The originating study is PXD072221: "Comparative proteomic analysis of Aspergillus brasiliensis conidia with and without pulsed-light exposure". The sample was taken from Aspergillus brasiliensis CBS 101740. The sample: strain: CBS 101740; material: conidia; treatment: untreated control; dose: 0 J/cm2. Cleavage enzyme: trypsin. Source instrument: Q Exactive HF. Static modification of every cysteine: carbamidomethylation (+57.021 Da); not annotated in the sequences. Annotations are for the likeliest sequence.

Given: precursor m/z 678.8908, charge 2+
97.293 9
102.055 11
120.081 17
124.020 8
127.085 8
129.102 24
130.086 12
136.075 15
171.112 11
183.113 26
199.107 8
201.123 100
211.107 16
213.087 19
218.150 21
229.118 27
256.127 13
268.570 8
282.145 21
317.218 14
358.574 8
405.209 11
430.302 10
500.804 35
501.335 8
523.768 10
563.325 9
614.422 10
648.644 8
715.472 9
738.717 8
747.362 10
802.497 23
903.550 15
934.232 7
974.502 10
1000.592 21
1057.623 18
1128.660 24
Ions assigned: y2 +AK 218.15; y3 +V 317.22; y4 +L 430.30; y5 +A 501.34; y6 +L 614.42; y7 +T 715.47; y8 +S 802.50; y9 +T 903.55; y10 +P 1000.59; y10^2 500.80; y11 +G 1057.62; y12 +A 1128.66; b2 +EV 229.12; y1-H2O 129.10; y1-NH3 130.09; b2-H2O 211.11; b3-H2O 282.15; a1 102.06; a2 201.12; int. VA 171.11; int. PT 199.11; int. GPT 256.13
Peptide candidates:
- EVAGPTSTLALVAK: 0.99
Chemical formula: C60H105N15O20
Precursor mass error: +0.7 ppm
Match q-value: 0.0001
Source protein: Cytochrome b-c1 complex subunit 2, mitochondrial (ASPBRDRAFT_56991, A0A1L9UC73)
Protein positions: 55-68
Taxon: Aspergillus brasiliensis
Precursor neutral mass: 1355.767 Da
Order not shown by the fragments: E1-V2, A13-K14